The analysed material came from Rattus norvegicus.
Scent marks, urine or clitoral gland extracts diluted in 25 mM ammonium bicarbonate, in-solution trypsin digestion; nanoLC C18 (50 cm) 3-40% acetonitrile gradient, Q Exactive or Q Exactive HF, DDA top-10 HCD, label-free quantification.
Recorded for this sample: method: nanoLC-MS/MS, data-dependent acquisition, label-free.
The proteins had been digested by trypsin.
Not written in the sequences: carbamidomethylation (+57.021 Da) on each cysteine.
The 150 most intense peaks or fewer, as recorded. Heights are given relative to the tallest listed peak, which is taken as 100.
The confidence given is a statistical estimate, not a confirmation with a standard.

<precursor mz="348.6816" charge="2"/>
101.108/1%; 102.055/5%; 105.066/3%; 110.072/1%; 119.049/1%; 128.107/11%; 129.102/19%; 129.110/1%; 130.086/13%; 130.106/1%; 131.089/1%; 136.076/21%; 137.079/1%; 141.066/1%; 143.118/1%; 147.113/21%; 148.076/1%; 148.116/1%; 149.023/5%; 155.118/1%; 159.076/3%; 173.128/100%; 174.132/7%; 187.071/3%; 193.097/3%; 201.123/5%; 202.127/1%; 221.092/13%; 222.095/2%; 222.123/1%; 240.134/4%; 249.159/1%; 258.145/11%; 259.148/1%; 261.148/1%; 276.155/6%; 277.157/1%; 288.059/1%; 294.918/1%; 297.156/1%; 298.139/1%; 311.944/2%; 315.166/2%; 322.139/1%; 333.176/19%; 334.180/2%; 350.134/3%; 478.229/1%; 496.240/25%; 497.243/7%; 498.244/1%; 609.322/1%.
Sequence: TVGYVSA
Posterior probability: 65%
Fragment ions:
mz,ion
136.076,imm. Y
137.079,imm. Y M+1
159.076,y2-H2O
173.128,a2
174.132,a2 M+1
193.097,internal GY-CO
201.123,b2
202.127,b2 M+1
221.092,internal GY
222.095,internal GY M+1
240.134,b3-H2O
258.145,b3
259.148,b3 M+1
276.155,y3
277.157,y3 M+1
478.229,y5-H2O
496.240,y5
497.243,y5 M+1
498.244,y5 M+2